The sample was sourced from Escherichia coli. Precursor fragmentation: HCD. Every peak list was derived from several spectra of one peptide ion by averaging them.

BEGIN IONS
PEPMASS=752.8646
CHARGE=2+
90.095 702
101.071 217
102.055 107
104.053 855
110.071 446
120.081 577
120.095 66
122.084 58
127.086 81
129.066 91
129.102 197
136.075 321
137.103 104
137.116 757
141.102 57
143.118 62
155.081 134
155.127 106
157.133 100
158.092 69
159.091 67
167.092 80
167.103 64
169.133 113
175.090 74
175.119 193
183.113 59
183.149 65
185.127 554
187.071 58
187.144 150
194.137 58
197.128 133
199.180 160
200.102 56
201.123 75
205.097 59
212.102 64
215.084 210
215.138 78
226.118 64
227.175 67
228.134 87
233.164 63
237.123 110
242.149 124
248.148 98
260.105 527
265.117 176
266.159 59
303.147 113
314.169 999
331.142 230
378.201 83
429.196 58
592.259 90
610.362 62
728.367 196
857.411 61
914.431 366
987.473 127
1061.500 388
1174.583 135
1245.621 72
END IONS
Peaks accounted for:
- 101.071: a2
- 102.055: Imm-E
- 104.053: Imm-M
- 120.081: Imm-F
- 129.066: b2
- 136.075: Imm-Y
- 185.127: y1
- 187.071: int. GE
- 205.097: int. FG
- 248.148: int. EK[+8.0142]-H2O
- 260.105: b3
- 266.159: int. EK[+8.0142]
- 303.147: a4
- 314.169: y2
- 331.142: b4
- 429.196: y3
- 592.259: y4
- 728.367: y5
- 857.411: y6
- 914.431: y7
- 1061.500: y8
- 1174.583: y9
- 1245.621: y10
Top candidate: GAMALFGEK[+8.0142]YDER[+10.0083]
Chance of being right: 0.99
Molecular formula: C53[13C]12H99N11[15N]6O21S; Theoretical neutral mass: 1503.7147 Da